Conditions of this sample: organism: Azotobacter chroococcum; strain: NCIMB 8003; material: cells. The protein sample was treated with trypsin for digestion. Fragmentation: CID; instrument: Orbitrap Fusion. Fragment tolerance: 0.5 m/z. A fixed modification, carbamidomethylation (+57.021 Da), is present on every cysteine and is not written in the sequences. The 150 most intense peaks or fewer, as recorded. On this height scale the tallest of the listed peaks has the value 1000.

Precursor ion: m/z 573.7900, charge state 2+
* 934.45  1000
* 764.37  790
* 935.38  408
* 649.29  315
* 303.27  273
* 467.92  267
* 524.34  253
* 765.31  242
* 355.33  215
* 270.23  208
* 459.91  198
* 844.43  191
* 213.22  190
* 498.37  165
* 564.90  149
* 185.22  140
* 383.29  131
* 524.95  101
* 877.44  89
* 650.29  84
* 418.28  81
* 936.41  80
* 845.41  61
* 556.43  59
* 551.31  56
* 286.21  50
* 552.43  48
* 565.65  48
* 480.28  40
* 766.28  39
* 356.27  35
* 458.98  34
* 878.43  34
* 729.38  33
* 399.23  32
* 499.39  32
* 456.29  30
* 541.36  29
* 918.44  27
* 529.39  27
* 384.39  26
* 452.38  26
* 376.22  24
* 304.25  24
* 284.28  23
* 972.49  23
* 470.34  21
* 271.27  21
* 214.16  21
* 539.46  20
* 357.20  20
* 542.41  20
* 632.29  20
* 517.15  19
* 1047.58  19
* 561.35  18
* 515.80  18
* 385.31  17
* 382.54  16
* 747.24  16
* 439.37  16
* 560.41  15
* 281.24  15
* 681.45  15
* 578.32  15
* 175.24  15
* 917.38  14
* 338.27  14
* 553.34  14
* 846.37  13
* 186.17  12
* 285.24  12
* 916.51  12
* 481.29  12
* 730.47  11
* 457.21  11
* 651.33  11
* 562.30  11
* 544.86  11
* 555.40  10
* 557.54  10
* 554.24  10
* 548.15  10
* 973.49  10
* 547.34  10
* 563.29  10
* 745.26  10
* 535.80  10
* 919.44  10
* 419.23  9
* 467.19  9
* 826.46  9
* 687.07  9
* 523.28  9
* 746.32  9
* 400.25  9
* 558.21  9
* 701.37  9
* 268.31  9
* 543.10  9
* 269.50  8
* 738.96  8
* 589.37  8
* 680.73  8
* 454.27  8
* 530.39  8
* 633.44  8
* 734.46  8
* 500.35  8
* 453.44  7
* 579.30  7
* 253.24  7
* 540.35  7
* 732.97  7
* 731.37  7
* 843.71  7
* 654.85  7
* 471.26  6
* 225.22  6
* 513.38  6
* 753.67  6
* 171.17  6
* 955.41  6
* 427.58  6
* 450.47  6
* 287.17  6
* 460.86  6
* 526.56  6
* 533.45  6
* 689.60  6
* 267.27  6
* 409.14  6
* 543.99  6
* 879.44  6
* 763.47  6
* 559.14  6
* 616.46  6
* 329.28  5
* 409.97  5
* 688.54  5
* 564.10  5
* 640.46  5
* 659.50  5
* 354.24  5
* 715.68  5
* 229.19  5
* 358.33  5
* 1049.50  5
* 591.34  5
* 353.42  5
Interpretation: VLGLDACDQR
Certainty: near certain, 99%
Mods: only the fixed ones; Elemental formula: C46H79N15O17S; Precursor mass error: +13.5 ppm; Intensity explained: 76%; Bonds covered: 8 of 9
Identified fragments:
ion	m/z
a2	185.22
b2	213.22
b3	270.23
y2-NH3	286.21
y2	303.27
a4	355.33
b4	383.29
b4 isotope	384.39
y3	418.28
y3 isotope	419.23
y8++	467.92
a5	470.34
b5-H2O	480.28
b5-H2O isotope	481.29
b5	498.37
b5 isotope	499.39
y9++	524.34
a6	541.36
b6-H2O	551.31
precursor-H2O++	564.90
y5	649.29
y5 isotope	650.29
b7	729.38
b7 isotope	730.47
y6	764.37
y6 isotope	765.31
b8	844.43
b8 isotope	845.41
y7	877.44
y7 isotope	878.43
y8	934.45
y8 isotope	935.38
b9	972.49
b9 isotope	973.49